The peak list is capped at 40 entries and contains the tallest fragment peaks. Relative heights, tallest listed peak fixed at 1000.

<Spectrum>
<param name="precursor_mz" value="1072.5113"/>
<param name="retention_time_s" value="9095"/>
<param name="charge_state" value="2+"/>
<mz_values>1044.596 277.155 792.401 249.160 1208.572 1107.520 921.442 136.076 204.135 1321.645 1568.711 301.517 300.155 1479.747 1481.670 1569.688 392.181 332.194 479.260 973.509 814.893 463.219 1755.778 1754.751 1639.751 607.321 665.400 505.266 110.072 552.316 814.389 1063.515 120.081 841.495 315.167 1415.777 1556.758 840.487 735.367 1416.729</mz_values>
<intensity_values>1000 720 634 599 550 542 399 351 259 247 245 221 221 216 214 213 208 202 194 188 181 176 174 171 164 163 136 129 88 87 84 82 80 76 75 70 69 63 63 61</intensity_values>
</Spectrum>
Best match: IYIDASC[Carbamidomethyl]LTWEGQQFQGK (0.99)
Mods: carbamidomethylation on C7; Calculated monoisotopic mass: 2143.0044 Da; Precursor error: +1.7 ppm; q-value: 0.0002; Cleavage: one end was not made by the enzyme; Order not shown by the fragments: I1-Y2, G17-K18
Ions assigned: 120.08 -> imm F, 136.08 -> imm Y, 204.14 -> y2, 249.16 -> a2, 277.16 -> b2, 300.16 -> IDA internal, 315.17 -> y3-NH3, 332.19 -> y3, 392.18 -> YID internal, 463.22 -> YIDA internal, 479.26 -> y4, 505.27 -> b4, 607.32 -> y5, 735.37 -> y6, 792.40 -> y7, 921.44 -> y8, 1063.52 -> precursor-H2O++, 1107.52 -> y9, 1208.57 -> y10, 1321.65 -> y11, 1481.67 -> y12, 1568.71 -> y13, 1639.75 -> y14, 1754.75 -> y15

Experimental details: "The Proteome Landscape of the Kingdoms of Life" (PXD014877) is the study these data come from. Experimental condition: organism: Gallus gallus; fraction: high-pH fraction 7. Cleaved with trypsin. Tandem mass spectra were obtained on Q Exactive by means of HCD fragmentation.